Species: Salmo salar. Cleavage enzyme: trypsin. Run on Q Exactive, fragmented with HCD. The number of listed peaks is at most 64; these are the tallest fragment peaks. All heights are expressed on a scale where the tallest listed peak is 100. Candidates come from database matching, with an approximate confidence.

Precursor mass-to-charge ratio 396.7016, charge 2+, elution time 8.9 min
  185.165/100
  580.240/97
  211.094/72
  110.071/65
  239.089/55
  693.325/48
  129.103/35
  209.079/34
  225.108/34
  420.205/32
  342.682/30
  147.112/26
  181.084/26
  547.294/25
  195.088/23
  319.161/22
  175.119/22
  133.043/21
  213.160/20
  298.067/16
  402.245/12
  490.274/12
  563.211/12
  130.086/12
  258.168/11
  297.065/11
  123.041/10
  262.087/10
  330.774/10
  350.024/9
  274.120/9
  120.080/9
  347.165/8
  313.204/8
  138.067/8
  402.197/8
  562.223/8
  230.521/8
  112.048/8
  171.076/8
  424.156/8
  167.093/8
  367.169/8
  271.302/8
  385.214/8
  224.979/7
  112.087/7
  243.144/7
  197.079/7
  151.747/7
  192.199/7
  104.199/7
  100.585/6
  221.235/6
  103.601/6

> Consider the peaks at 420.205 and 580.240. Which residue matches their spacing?
It works out to 160.035, which fits cysteine (C) with carbamidomethylation (residue mass 160.031).

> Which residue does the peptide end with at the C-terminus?
K, lysine.

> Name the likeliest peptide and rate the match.
VLC[Carbamidomethyl]TGDK (0.90)

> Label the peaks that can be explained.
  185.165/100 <a2>
  580.240/97 <y5>
  211.094/72 <?>
  110.071/65 <?>
  239.089/55 <?>
  693.325/48 <y6>
  129.103/35 <y1-18>
  209.079/34 <?>
  225.108/34 <?>
  420.205/32 <y4>
  342.682/30 <?>
  147.112/26 <y1>
  181.084/26 <?>
  547.294/25 <?>
  195.088/23 <?>
  319.161/22 <y3>
  175.119/22 <?>
  133.043/21 <immonium C(cam)>
  213.160/20 <b2>
  298.067/16 <?>
  402.245/12 <?>
  490.274/12 <?>
  563.211/12 <y5-17>
  130.086/12 <y1-17>
  258.168/11 <?>
  297.065/11 <?>
  123.041/10 <?>
  262.087/10 <?>
  330.774/10 <?>
  350.024/9 <?>
  274.120/9 <?>
  120.080/9 <?>
  347.165/8 <y6^2+>
  313.204/8 <?>
  138.067/8 <?>
  402.197/8 <y4-18>
  562.223/8 <y5-18>
  230.521/8 <?>
  112.048/8 <?>
  171.076/8 <?>
  424.156/8 <?>
  167.093/8 <?>
  367.169/8 <?>
  271.302/8 <?>
  385.214/8 <?>
  224.979/7 <?>
  112.087/7 <?>
  243.144/7 <?>
  197.079/7 <?>
  151.747/7 <?>
  192.199/7 <?>
  104.199/7 <?>
  100.585/6 <?>
  221.235/6 <?>
  103.601/6 <?>